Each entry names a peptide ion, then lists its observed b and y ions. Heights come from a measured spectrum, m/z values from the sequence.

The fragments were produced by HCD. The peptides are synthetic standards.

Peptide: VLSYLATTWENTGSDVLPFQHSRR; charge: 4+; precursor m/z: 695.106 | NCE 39
x 175.119 int 78.7 label y1
x 213.160 int 50.9 label b2
x 278.159 int 5.9 label y4++
x 300.192 int 15.6 label b3
x 418.252 int 3.6 label y3
x 464.249 int 55.5 label y7++
x 520.791 int 21.6 label y8++
x 555.311 int 10.8 label y4
x 570.325 int 100.0 label y9++
x 627.839 int 14.3 label y10++
x 671.355 int 18.6 label y11++
x 683.370 int 4.6 label y5
x 699.865 int 60.3 label y12++
x 750.389 int 25.6 label y13++
x 772.389 int 5.7 label y20+++
x 807.411 int 47.0 label y14++
x 868.434 int 6.6 label b23+++
x 871.932 int 26.1 label y15++
x 893.449 int 8.9 label y23+++
x 927.491 int 27.6 label y7
x 964.972 int 14.0 label y16++
x 1015.496 int 8.8 label y17++
x 1066.019 int 4.5 label y18++
x 1101.538 int 8.4 label y19++
x 1139.643 int 4.4 label y9

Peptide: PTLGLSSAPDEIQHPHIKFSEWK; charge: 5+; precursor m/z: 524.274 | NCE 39
x 147.113 int 56.0 label y1
x 199.108 int 40.2 label b2
x 313.176 int 9.1 label y7+++
x 333.192 int 77.9 label y2
x 369.213 int 100.0 label b4
x 391.213 int 6.9 label y9+++
x 412.719 int 2.5 label y6++
x 462.235 int 11.9 label y3
x 482.297 int 25.4 label b5
x 517.281 int 3.4 label y12+++
x 537.790 int 14.0 label y8++
x 549.267 int 23.0 label y4
x 569.329 int 6.7 label b6
x 586.317 int 32.2 label y9++
x 630.988 int 12.7 label y15+++
x 654.846 int 6.6 label y10++
x 656.361 int 8.5 label b7
x 696.335 int 24.8 label y5
x 718.875 int 6.0 label y11++
x 719.376 int 3.9 label b20+++
x 775.417 int 8.3 label y12++
x 824.417 int 23.0 label b22+++
x 824.430 int 23.0 label y6
x 839.939 int 7.9 label y13++
x 897.452 int 23.3 label y14++
x 897.463 int 23.3 label b17++
x 937.514 int 14.4 label y7
x 1074.573 int 8.4 label y8
x 1171.626 int 28.7 label y9

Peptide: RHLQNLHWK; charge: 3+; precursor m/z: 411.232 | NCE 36
x 147.113 int 58.9 label y1
x 147.587 int 20.6 label b2++
x 204.129 int 7.5 label b3++
x 268.159 int 21.7 label b4++
x 294.167 int 100.0 label b2
x 325.180 int 33.1 label b5++
x 333.192 int 37.7 label y2
x 407.251 int 46.1 label b3
x 470.251 int 21.1 label y3
x 535.310 int 21.9 label b4
x 649.353 int 66.0 label b5
x 762.437 int 38.7 label b6

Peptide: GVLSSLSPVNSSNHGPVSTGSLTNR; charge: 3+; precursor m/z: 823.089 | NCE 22
x 157.097 int 8.2 label b2
x 270.181 int 18.6 label b3
x 357.213 int 11.9 label b4
x 390.210 int 1.5 label y3
x 444.245 int 8.1 label b5
x 557.329 int 12.7 label b6
x 644.361 int 11.0 label b7
x 647.347 int 2.5 label y6
x 748.395 int 2.3 label y7
x 757.371 int 5.2 label y15++
x 767.386 int 4.4 label b16++
x 814.393 int 22.5 label y16++
x 912.453 int 94.7 label y18++
x 955.969 int 100.0 label y19++
x 1012.511 int 33.4 label y20++
x 1056.027 int 31.2 label y21++
x 1099.543 int 41.0 label y22++
x 1156.085 int 7.3 label y23++

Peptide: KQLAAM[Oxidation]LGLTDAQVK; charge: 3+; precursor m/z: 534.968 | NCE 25
x 147.113 int 4.7 label y1
x 221.145 int 0.2 label b4++
x 246.181 int 3.7 label y2
x 256.663 int 1.6 label b5++
x 257.161 int 1.0 label b2
x 330.181 int 50.7 label b6++
x 331.179 int 13.6 label y6++
x 370.245 int 4.3 label b3
x 374.240 int 2.5 label y3
x 386.723 int 11.0 label b7++
x 387.721 int 6.2 label y7++
x 415.234 int 33.1 label b8++
x 416.232 int 2.9 label y8++
x 441.282 int 4.1 label b4
x 445.277 int 15.2 label y4
x 471.776 int 4.4 label b9++
x 472.774 int 4.8 label y9++
x 512.319 int 36.8 label b5
x 522.299 int 8.1 label b10++
x 546.292 int 2.7 label y10++
x 560.304 int 32.3 label y5
x 579.813 int 1.1 label b11++
x 581.810 int 1.0 label y11++
x 615.332 int 1.2 label b12++
x 617.329 int 0.8 label y12++
x 659.354 int 58.7 label b6
x 661.352 int 100.0 label y6
x 673.871 int 0.7 label y13++
x 679.361 int 1.3 label b13++
x 728.895 int 2.2 label b14++
x 737.900 int 0.5 label y14++
x 772.439 int 9.5 label b7
x 774.436 int 41.7 label y7
x 829.460 int 38.9 label b8
x 831.457 int 54.2 label y8
x 942.544 int 7.3 label b9
x 944.541 int 14.2 label y9
x 1229.656 int 0.3 label b12

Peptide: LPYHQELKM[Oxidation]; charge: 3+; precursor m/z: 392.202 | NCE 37
x 166.053 int 100.0 label y1
x 211.144 int 2.7 label b2
x 294.148 int 52.4 label y2
x 384.687 int 3.4 label b6++
x 401.200 int 38.8 label y6++
x 407.232 int 21.2 label y3
x 482.731 int 10.1 label y7++
x 511.266 int 1.2 label b4
x 531.258 int 2.9 label y8++
x 536.275 int 10.2 label y4
x 664.333 int 11.5 label y5
x 768.367 int 12.9 label b6
x 801.392 int 11.0 label y6
x 964.456 int 2.4 label y7

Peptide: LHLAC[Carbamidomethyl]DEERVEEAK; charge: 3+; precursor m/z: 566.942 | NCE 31
x 147.113 int 29.5 label y1
x 218.150 int 38.2 label y2
x 251.150 int 71.3 label b2
x 364.234 int 22.7 label b3
x 430.727 int 13.5 label y7++
x 495.249 int 6.1 label y8++
x 552.762 int 3.8 label y9++
x 632.777 int 13.1 label y10++
x 668.296 int 51.1 label y11++
x 676.817 int 8.6 label b11++
x 724.838 int 100.0 label y12++
x 731.405 int 21.9 label y6
x 741.338 int 17.4 label b12++
x 793.367 int 11.2 label y13++

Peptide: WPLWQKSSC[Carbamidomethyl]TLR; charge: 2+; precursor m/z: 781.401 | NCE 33
x 175.119 int 65.9 label y1
x 284.139 int 16.4 label b2
x 397.223 int 74.7 label b3
x 583.293 int 66.3 label y9++
x 583.303 int 66.3 label b4
x 636.313 int 28.8 label y5
x 639.835 int 15.4 label y10++
x 688.361 int 100.0 label y11++
x 723.345 int 99.4 label y6
x 851.440 int 92.0 label y7
x 979.499 int 95.5 label y8
x 1165.578 int 84.7 label y9
x 1278.662 int 56.1 label y10
x 1387.683 int 14.2 label b11